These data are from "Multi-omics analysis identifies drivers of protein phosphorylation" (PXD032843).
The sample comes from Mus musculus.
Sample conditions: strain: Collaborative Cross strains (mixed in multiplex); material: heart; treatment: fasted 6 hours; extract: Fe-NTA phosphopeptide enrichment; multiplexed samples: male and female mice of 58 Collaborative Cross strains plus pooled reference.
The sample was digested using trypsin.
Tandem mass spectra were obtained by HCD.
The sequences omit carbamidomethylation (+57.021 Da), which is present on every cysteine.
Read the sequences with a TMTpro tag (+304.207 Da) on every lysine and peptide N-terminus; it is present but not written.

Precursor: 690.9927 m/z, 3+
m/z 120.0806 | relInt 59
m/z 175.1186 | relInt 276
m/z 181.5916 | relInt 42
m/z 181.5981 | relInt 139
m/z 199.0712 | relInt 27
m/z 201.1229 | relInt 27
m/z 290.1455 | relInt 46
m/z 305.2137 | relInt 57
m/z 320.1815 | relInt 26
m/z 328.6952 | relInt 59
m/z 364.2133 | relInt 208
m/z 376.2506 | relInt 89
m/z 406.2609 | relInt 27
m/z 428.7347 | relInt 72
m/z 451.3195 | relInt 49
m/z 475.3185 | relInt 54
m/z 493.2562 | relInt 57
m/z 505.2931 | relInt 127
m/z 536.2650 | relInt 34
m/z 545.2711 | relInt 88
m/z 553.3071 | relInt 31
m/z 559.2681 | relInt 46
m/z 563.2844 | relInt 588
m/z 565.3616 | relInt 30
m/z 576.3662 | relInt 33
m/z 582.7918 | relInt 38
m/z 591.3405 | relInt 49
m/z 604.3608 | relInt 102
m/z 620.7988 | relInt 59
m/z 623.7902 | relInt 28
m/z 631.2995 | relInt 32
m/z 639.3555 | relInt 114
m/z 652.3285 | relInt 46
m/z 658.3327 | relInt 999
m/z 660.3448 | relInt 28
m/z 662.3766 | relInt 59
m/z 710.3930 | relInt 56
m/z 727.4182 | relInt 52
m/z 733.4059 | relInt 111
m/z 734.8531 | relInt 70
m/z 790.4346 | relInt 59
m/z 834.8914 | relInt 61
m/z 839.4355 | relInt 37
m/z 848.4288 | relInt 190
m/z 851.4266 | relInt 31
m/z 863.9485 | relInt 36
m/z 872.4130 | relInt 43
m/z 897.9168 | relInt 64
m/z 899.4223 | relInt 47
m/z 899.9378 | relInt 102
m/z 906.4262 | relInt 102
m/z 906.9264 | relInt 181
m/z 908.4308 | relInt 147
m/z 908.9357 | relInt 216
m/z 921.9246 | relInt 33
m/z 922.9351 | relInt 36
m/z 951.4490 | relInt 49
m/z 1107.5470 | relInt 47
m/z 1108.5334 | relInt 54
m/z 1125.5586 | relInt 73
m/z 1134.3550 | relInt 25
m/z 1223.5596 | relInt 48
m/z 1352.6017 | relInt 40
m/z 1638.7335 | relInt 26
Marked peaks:
  175.1186 y1
  290.1455 y2
  328.6952 y5²⁺
  727.4182 y6
  364.2133 y6²⁺
  428.7347 y7²⁺
  493.2562 y8²⁺
  376.2506 b1
  505.2931 b2
  604.3608 b3
  733.4059 b4
  848.4288 b5
  639.3555 y5-NH3
  320.1815 y5-NH3²⁺
  710.3930 y6-NH3
  839.4355 y7-NH3
  1125.5586 y10-H3PO4
  563.2844 y10-H3PO4²⁺
  620.7988 y11-H3PO4²⁺
  734.8531 y13-H3PO4²⁺
  899.9378 b14-H3PO4²⁺
  576.3662 a3
  658.3327 precursor-H3PO4³⁺
  305.2137 whole tag
Peptide: AEVEDAS[Phospho]EEAPLRDR (99%)
Mass error: -1.4 ppm
Explained intensity: 61%
Cleavages seen: 11 of 14
Species: Mus musculus
Residues whose order the peaks leave open: A6-S7, P11-R13